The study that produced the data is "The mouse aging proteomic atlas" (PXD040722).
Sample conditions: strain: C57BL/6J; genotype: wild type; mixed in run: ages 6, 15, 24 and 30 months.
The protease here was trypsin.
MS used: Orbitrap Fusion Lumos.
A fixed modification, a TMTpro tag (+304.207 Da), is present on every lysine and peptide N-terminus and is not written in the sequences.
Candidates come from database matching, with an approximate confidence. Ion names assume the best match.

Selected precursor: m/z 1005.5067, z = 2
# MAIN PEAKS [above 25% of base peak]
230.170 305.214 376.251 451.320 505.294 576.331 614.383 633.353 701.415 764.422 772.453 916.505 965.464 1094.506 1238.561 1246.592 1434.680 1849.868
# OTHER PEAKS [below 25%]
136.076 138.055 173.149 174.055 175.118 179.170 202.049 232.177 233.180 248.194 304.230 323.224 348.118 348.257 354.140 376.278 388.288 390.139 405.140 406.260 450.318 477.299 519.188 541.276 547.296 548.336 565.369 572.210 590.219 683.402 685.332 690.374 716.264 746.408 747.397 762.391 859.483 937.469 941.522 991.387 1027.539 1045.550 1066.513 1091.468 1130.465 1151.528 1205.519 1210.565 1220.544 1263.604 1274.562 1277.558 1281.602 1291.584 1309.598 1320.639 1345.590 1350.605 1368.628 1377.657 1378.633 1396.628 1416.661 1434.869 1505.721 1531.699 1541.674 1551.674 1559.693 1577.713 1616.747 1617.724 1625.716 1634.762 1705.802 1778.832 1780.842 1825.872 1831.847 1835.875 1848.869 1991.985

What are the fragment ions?
y1 +K: 451.32
y2 +Y: 614.38
y3 +S: 701.42
y4 +A: 772.45
y5 +S: 859.48
y6 +G: 916.51
y7 +E: 1045.55
y9 +GW[+31.9898]: 1320.64
y10 +G: 1377.66
y11 +G: 1434.68
y12 +A: 1505.72
y13 +E: 1634.76
b1 +A: 376.25
b2 +E: 505.29
b3 +A: 576.33
b4 +G: 633.35
b5 +G: 690.37
b6 +G: 747.40
b7 +W[+31.9898]: 965.46
b8 +E: 1094.51
b9 +G: 1151.53
b10 +S: 1238.56
b11 +A: 1309.60
b12 +S: 1396.63
b13 +Y: 1559.69
y3-H2O: 683.40
y7-H2O: 1027.54
y8-NH3: 1246.59
y11-H2O: 1416.66
y13-H2O: 1616.75
y13-NH3: 1617.72
b10-H2O: 1220.54
b11-H2O: 1291.58
b13-H2O: 1541.67
a1: 348.26
a2: 477.30
a3: 548.34
a7: 937.47
a8: 1066.51
a10: 1210.57
a11: 1281.60
a12: 1368.63
a13: 1531.70
int W[+31.9898]E: 348.12
int GGGW[+31.9898]: 390.14
int GW[+31.9898]E: 405.14
imm(Y): 136.08
tag ion: 305.21

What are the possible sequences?
AEAGGGW[+31.9898]EGSASYK
Match confidence: 0.90
Also possible: none

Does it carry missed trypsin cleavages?
None were missed.

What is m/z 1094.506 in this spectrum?
Ion: b8. m/z: 1094.506. Corresponds to the first 8 residues (AEAGGGWE), charge 1+.

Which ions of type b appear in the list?
b1, b2, b3, b4, b5, b6, b7, b8, b9, b10, b11, b12 and b13.

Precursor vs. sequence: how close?
Theoretical m/z 1005.5066; mass error +0.1 ppm.